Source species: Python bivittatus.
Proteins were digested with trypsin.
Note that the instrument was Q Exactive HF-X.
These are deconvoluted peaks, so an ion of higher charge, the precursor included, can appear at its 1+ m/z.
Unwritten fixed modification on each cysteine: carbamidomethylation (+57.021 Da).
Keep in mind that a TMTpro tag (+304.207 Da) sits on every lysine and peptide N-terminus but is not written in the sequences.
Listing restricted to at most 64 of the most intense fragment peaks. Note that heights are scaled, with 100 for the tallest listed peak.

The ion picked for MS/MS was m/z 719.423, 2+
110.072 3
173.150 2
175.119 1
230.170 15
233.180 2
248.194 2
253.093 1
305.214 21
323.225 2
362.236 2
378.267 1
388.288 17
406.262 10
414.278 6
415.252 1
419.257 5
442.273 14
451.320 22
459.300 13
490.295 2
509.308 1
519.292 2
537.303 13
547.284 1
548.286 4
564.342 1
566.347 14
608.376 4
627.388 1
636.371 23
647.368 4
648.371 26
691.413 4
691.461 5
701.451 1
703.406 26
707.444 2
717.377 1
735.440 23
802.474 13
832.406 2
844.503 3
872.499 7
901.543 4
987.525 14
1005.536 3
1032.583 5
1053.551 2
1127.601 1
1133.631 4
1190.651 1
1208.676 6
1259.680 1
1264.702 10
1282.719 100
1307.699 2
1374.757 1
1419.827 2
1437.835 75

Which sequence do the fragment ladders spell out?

The precursor at m/z 719.423, charge 2+, has a neutral mass of 1436.831 Da.

y series, C-terminal end first, starting from the mass of water plus a proton (19.018):
y1 451.320: +432.302 = K(+304.21)
y2 566.347: +115.027 = D
y3 703.406: +137.059 = H
y4 802.474: +99.068 = V
y5 901.543: +99.069 = V
y6 1032.583: +131.040 = M
Subtract the last y ion from the whole peptide (MH+): 405.26 = T with the terminal +304.21

b series, read from the N-terminus, beginning at a proton (1.007):
b1 406.262: +405.255 = T with the terminal +304.21
b2 537.303: +131.041 = M
b3 636.371: +99.068 = V
b4 735.440: +99.069 = V
b5 872.499: +137.059 = H
b6 987.525: +115.026 = D
Difference between MH+ less water and the last b ion: 432.30 = K(+304.21)

Sequence matched: TMVVHDK (theoretical mass 1436.831 Da).

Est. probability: 0.99
Ions assigned: 110.07 (immonium H) | 305.21 (whole tag) | 378.27 (a1) | 406.26 (b1) | 442.27 (y5-H2O(2+)) | 451.32 (y1) | 509.31 (a2) | 519.29 (b2-H2O) | 537.30 (b2) | 566.35 (y2) | 608.38 (a3) | 636.37 (b3) | 703.41 (y3) | 707.44 (a4) | 735.44 (b4) | 802.47 (y4) | 844.50 (a5) | 872.50 (b5) | 901.54 (y5) | 987.53 (b6) | 1032.58 (y6) | 1437.84 (prec)